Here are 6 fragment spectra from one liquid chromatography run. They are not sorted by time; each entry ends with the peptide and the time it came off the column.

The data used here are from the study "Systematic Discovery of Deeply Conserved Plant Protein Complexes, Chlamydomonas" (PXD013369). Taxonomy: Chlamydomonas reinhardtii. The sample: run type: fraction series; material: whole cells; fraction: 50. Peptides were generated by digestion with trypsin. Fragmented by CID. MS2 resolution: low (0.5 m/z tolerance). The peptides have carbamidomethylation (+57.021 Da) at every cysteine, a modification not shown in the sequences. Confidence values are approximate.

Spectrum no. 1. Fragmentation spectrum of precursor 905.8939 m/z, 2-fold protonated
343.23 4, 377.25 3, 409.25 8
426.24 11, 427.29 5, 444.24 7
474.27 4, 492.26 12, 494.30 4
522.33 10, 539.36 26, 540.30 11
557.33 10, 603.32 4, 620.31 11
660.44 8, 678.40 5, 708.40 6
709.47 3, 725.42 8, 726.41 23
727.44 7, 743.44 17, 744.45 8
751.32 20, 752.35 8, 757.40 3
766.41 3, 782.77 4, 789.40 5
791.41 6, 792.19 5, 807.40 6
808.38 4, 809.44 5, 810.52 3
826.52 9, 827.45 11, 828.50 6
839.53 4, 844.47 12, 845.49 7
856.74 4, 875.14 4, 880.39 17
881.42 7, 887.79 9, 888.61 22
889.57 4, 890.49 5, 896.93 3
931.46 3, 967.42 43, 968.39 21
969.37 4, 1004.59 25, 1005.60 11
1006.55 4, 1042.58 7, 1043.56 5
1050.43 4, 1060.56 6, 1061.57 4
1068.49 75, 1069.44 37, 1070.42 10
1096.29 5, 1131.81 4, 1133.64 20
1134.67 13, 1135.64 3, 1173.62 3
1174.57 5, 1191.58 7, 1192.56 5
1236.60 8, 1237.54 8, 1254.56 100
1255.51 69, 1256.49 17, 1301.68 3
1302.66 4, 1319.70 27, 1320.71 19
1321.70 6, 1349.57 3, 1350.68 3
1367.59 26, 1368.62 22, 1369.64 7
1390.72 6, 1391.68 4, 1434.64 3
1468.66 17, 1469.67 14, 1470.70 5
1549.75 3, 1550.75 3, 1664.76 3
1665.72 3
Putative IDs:
1. DNLTLWTSEMQDDDK - very strong
Fragment assignments: 1254.56 [y10]; 1068.49 [y9]; 1255.51 [y10 13C]; 967.42 [y8]; 1069.44 [y9 13C]; 1319.70 [b11]; 1367.59 [y11]; 539.36 [b5-H2O]; 726.41 [b6-NH3]; 1368.62 [y11 13C]; 968.39 [y8 13C]; 751.32 [y6]; 1320.71 [b11 13C]; 880.39 [y7]; 743.44 [b6]; 1468.66 [y12]; 1469.67 [y12 13C]; 492.26 [y4]; 844.47 [b7]; 620.31 [y5]; 827.45 [b7-NH3]; 426.24 [b4-H2O]; 557.33 [b5]; 826.52 [b7-H2O]; 725.42 [b6-H2O]; 1237.54 [y10-NH3]; 1236.60 [y10-H2O]; 744.45 [b6 13C]; 752.35 [y6 13C]; 881.42 [y7 13C]; 444.24 [b4]; 845.49 [b7 13C]; 727.44 [b6-NH3 13C]; 1042.58 [b9-H2O]; 1191.58 [b10]; 1060.56 [b9]; 828.50 [b7-NH3 13C]; 791.41 [y13++]; 1174.57 [b10-NH3]; 1192.56 [b10 13C]; 1050.43 [y9-H2O]; 603.32 [y5-NH3]; 474.27 [y4-H2O]; 1302.66 [b11-NH3]; 1061.57 [b9 13C]; 343.23 [b3]; 1434.64 [b12]; 1549.75 [b13]; 1550.75 [b13 13C]; 1665.72 [b14 13C]; 1301.68 [b11-H2O]; 1664.76 [b14]; 896.93 [precursor-H2O++]; 1349.57 [y11-H2O]; 1173.62 [b10-H2O]; 377.25 [y3]; 931.46 [b8]
RT: 52.1 min

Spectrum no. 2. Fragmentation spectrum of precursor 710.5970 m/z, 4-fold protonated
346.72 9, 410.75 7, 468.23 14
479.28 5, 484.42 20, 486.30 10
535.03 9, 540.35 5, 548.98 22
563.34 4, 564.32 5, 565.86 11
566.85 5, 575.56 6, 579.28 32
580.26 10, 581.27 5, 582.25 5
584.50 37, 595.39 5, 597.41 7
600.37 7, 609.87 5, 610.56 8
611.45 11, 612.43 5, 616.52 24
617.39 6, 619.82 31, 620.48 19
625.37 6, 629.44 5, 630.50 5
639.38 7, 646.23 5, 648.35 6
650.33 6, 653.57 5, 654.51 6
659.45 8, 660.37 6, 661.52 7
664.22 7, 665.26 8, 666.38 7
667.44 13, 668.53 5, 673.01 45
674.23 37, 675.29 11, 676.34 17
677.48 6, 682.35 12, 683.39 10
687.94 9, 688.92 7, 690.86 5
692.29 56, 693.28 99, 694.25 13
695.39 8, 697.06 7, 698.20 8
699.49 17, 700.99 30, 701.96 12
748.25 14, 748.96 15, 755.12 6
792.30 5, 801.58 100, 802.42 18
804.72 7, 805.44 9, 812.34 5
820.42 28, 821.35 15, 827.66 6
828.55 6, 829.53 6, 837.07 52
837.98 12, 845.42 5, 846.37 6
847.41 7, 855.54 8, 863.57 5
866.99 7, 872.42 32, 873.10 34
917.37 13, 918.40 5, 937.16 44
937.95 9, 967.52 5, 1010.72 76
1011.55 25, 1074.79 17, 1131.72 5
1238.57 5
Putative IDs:
1. HDTPQLQFEAAWALTNVASGTSEHTK - very strong
Fragment assignments: 801.58 [y15++]; 1010.72 [y19++]; 692.29 [b6]; 837.07 [y16++]; 673.01 [y13++]; 937.16 [y18++]; 584.50 [b10++]; 872.42 [y17++]; 579.28 [b5]; 619.82 [b11++]; 820.42 [b7]; 616.52 [y12++]; 548.98 [b9++]; 484.42 [b8++]; 699.49 [y14-H2O++]; 1074.79 [y20++]; 821.35 [b7 13C]; 748.25 [b13++]; 917.37 [y9]; 565.86 [y11++]; 580.26 [b5 13C]; 346.72 [b6++]; 855.54 [b15++]; 846.37 [y8]; 967.52 [b8]; 1238.57 [b11]; 918.40 [y9 13C]
RT: 69.9 min

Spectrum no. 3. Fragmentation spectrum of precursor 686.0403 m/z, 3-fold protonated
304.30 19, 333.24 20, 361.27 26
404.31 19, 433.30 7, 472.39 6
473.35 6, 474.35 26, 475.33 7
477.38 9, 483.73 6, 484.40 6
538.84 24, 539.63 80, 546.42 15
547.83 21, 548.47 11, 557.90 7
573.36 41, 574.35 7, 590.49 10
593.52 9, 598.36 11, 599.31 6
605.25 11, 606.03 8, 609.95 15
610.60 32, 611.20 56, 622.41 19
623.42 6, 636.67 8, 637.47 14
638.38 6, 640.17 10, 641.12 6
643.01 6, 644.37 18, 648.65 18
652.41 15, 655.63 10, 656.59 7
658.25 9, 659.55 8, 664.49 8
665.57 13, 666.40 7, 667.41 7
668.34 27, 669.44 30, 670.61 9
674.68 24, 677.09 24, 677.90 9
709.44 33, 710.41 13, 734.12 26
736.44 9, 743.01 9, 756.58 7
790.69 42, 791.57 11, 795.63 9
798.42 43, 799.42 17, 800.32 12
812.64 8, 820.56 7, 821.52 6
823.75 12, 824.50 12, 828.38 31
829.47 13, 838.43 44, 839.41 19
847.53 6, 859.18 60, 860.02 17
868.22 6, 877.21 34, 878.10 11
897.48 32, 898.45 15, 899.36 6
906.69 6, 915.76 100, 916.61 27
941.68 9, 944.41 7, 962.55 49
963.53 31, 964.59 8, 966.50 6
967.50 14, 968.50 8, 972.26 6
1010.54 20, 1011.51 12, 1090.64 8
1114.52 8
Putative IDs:
1. IILHLKEDQKEYLEER - very strong
Fragment assignments: 915.76 [y14++]; 859.18 [y13++]; 962.55 [b8]; 838.43 [y6]; 790.69 [y12++]; 573.36 [y13+++]; 877.21 [b14++]; 709.44 [y5]; 963.53 [b8 13C]; 734.12 [y11++]; 674.68 [b11++]; 547.83 [y8++]; 304.30 [y2]; 839.41 [y6 13C]; 648.65 [y15+++]; 546.42 [y4]; 609.95 [b10++]; 710.41 [y5 13C]; 665.57 [b11-H2O++]; 590.49 [b5]; 941.68 [b15++]; 477.38 [b4]; 812.64 [b13++]; 1090.64 [b9]; 433.30 [y3]; 966.50 [y7]; 972.26 [y15++]; 847.53 [b7]
RT: 32.5 min

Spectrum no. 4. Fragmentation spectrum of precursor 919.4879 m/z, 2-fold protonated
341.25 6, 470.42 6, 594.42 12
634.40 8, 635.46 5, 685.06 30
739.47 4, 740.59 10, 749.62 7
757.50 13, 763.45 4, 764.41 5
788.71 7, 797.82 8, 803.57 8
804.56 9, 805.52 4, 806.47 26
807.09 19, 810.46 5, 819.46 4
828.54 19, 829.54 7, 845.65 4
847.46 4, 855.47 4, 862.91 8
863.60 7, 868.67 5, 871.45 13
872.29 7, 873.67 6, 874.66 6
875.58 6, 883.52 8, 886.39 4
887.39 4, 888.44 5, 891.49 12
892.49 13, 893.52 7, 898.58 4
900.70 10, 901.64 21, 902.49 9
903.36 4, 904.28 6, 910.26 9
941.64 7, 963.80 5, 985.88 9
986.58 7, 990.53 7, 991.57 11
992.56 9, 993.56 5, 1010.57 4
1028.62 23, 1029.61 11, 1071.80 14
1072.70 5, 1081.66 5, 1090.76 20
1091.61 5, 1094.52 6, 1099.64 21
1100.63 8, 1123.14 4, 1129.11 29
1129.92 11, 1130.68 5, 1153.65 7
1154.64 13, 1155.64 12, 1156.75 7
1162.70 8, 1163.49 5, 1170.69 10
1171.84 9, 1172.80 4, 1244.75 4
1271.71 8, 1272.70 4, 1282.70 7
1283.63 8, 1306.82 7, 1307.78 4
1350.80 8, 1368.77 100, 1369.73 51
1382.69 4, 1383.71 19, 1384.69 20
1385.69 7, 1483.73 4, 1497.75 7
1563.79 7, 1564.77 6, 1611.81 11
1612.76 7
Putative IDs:
1. IINEPTAASLAYGFDKK - very strong
Fragment assignments: 1368.77 [y13]; 1369.73 [y13 13C]; 685.06 [y13++]; 806.47 [y15++]; 1028.62 [y9]; 1099.64 [y10]; 828.54 [y7]; 757.50 [y6]; 594.42 [y5]; 1029.61 [y9 13C]; 1611.81 [y15]; 1170.69 [y11]; 1271.71 [y12]; 1100.63 [y10 13C]; 1350.80 [y13-H2O]; 1563.79 [b15]; 1153.65 [y11-NH3]; 1612.76 [y15 13C]; 941.64 [y8]; 1497.75 [y14]; 829.54 [y7 13C]; 470.42 [b4]; 1564.77 [b15 13C]; 341.25 [b3]; 1244.75 [b12]; 1272.70 [y12 13C]
RT: 44.2 min

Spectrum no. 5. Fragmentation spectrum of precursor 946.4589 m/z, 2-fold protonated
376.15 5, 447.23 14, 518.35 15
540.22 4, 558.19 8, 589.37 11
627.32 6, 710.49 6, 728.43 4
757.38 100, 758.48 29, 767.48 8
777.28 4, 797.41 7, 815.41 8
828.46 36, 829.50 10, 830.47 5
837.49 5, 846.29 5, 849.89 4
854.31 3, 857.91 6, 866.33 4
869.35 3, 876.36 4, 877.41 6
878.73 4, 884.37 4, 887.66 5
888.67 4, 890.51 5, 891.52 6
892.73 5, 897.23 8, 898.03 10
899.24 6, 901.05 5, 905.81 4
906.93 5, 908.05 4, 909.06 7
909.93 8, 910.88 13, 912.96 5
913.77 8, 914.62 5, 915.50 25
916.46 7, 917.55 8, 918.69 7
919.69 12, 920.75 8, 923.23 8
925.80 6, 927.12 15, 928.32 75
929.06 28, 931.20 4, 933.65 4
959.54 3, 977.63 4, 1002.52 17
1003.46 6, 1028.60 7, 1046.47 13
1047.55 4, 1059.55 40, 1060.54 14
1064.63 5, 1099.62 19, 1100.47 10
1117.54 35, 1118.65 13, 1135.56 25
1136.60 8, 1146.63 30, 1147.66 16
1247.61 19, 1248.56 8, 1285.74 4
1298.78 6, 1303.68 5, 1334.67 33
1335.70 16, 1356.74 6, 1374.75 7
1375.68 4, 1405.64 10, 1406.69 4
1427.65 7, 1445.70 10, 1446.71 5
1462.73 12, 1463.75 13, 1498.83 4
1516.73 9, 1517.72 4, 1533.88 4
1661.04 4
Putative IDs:
1. VTSAAGASTSGSSAPAAAAGSGR - very strong
Fragment assignments: 757.38 [y9]; 1059.55 [y13]; 828.46 [y10]; 1117.54 [b14-H2O]; 1334.67 [y16]; 1146.63 [y14]; 758.48 [y9 13C]; 915.50 [y11]; 1135.56 [b14]; 1247.61 [y15]; 1002.52 [y12]; 1147.66 [y14 13C]; 1335.70 [y16 13C]; 518.35 [y6]; 1060.54 [y13 13C]; 447.23 [y5]; 1118.65 [b14-H2O 13C]; 1463.75 [y18 13C]; 1046.47 [b13-H2O]; 1462.73 [y18]; 589.37 [y7]; 1445.70 [b18]; 1405.64 [y17]; 829.50 [y10 13C]; 1516.73 [b19]; 1248.56 [y15 13C]; 815.41 [b10-H2O]; 558.19 [b7]; 1136.60 [b14 13C]; 767.48 [y19++]; 916.46 [y11 13C]; 1374.75 [b17]; 1427.65 [b18-H2O]; 627.32 [b8-H2O]; 1356.74 [b17-H2O]; 1003.46 [y12 13C]; 890.51 [b11]; 376.15 [y4]; 1446.71 [b18 13C]; 1064.63 [b13]; 1303.68 [b16]; 1517.72 [b19 13C]; 540.22 [b7-H2O]; 728.43 [b9-H2O]; 1047.55 [b13-H2O 13C]; 1406.69 [y17 13C]; 1533.88 [y19]; 977.63 [b12]; 1498.83 [b19-H2O]; 1375.68 [b17 13C]; 959.54 [b12-H2O]
RT: 17.5 min

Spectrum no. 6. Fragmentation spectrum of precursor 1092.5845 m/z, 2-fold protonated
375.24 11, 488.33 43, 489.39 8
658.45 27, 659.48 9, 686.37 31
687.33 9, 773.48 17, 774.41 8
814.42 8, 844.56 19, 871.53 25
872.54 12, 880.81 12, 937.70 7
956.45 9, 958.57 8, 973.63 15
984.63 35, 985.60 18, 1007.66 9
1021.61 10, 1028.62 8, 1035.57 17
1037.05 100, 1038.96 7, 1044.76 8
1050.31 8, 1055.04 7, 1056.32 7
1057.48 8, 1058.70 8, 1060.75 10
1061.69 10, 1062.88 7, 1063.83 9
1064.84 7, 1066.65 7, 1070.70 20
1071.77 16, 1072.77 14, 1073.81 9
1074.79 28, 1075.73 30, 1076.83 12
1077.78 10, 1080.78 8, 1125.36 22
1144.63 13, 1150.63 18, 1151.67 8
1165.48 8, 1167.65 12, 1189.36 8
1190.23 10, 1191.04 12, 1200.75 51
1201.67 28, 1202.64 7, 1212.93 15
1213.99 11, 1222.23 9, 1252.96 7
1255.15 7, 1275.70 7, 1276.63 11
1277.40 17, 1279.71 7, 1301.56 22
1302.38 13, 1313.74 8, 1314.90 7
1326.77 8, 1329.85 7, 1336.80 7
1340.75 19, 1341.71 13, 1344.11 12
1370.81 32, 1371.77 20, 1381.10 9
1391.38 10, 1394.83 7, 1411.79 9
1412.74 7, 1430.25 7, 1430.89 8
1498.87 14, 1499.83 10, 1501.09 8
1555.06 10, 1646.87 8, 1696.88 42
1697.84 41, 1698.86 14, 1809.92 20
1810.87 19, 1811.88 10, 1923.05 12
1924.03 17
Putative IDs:
1. [Gln->pyro-Glu]-QSLLNFQGILNEADGIIISR - very strong
Fragment assignments: 1037.05 [y19++]; 1200.75 [y11]; 488.33 [y4]; 1696.88 [b16]; 1697.84 [b16 13C]; 984.63 [b9]; 1370.81 [y13]; 686.37 [b6]; 1201.67 [y11 13C]; 658.45 [y6]; 871.53 [b8]; 1809.92 [b17]; 1371.77 [y13 13C]; 1340.75 [b12]; 1810.87 [b17 13C]; 844.56 [y8]; 985.60 [b9 13C]; 1924.03 [b18 13C]; 773.48 [y7]; 973.63 [y9]; 1498.87 [y14]; 1341.71 [b12 13C]; 1923.05 [b18]; 872.54 [b8 13C]; 375.24 [y3]; 1499.83 [y14 13C]; 659.48 [y6 13C]; 687.33 [b6 13C]; 1411.79 [b13]; 814.42 [b7]; 489.39 [y4 13C]; 774.41 [y7 13C]; 1313.74 [y12]; 1412.74 [b13 13C]; 1394.83 [b13-NH3]; 1314.90 [y12 13C]
RT: 64.7 min